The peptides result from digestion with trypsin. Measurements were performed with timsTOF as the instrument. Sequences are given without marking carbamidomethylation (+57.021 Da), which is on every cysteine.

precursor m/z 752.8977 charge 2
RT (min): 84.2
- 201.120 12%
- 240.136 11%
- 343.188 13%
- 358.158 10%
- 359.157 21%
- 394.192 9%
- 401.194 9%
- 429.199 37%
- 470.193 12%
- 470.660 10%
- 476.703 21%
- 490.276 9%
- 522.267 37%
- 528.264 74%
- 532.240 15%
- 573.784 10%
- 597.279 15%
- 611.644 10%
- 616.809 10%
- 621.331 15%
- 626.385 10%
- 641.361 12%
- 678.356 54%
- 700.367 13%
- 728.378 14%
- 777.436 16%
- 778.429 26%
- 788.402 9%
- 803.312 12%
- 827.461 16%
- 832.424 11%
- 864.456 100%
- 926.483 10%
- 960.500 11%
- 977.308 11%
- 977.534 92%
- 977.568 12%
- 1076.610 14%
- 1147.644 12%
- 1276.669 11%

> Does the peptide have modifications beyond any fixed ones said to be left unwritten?
No reportable modification.

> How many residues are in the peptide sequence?
It contains 14 residues.

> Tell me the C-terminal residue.
K (lysine).

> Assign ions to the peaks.
ion	m/z
y4	522.267
y5	621.331
y6	678.356
y7	777.436
y8	864.456
y9	977.534
y10	1076.610
y11	1147.644
y12	1276.669
b3	358.158
b4	429.199
b5	528.264
b6	641.361
b7	728.378
b8	827.461
y9-NH3	960.500
a2	201.120

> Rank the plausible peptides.
DLEAVLSVGVFNNK
Confidence: 99%